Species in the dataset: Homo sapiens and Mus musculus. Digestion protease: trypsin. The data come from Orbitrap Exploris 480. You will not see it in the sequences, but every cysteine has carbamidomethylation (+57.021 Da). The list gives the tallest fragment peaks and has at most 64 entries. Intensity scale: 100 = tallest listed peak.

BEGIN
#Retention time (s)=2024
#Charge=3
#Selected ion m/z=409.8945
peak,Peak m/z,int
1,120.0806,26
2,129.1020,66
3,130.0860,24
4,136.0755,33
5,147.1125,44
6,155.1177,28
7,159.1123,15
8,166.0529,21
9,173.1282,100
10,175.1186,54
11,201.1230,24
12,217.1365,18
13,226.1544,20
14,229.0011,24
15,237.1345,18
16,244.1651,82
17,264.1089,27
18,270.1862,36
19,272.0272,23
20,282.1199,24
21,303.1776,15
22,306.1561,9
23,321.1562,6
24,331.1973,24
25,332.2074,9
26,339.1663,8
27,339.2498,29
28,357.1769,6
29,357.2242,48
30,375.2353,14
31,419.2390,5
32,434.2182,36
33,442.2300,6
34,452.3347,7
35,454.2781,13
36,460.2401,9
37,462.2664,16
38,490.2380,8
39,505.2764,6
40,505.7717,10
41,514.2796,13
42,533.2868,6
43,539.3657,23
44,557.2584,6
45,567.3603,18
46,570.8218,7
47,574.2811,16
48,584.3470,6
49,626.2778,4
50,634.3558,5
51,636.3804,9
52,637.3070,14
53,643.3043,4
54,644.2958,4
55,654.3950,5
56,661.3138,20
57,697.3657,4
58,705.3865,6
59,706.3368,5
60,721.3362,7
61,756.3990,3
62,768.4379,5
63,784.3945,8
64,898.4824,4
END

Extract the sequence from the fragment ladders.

Precursor (3+) at m/z 409.8945: neutral mass 1226.662 Da.

Here is the y series, read from the C-terminus and starting from water plus a proton (19.018):
y1 147.1125: +128.0947 = K
y2 244.1651: +97.0526 = P
y3 331.1973: +87.0322 = S
y4 460.2401: +129.0428 = E
y5 574.2811: +114.0410 = N
y6 661.3138: +87.0327 = S
Gap between the last y ion and the whole peptide (MH+): 566.36 = a stretch of undetermined residues

b ladder (N-terminus first), start = proton (1.007):
b2 201.1230: +200.1157 = possibly L/I + S, or T + V (order not shown)
b3 357.2242: +156.1012 = R
b4 454.2781: +97.0539 = P
b5 567.3603: +113.0822 = L/I
b6 654.3950: +87.0347 = S
b7 768.4379: +114.0429 = N

Together the steps give (200.1157 Da)RPLSNESPK, with each open stretch written as its mass. Mass does not tell L from I, so L stands for either.

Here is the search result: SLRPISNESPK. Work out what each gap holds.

SL accounts for the 200.1157 gap (calc. 200.116).
Peptide mass: 1226.662 Da (calculated).

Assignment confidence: 99%
Matched peaks:
mz,ion
147.1125,y1 +K
244.1651,y2 +P
331.1973,y3 +S
460.2401,y4 +E
574.2811,y5 +N
661.3138,y6 +S
514.2796,y9++ +RPI
570.8218,y10++ +L
201.1230,b2 +SL
357.2242,b3 +R
454.2781,b4 +P
567.3603,b5 +I
654.3950,b6 +S
768.4379,b7 +N
129.1020,y1-H2O
130.0860,y1-NH3
226.1544,y2-H2O
442.2300,y4-H2O
557.2584,y5-NH3
643.3043,y6-H2O
505.2764,y9-H2O++
505.7717,y9-NH3++
636.3804,b6-H2O
173.1282,a2
539.3657,a5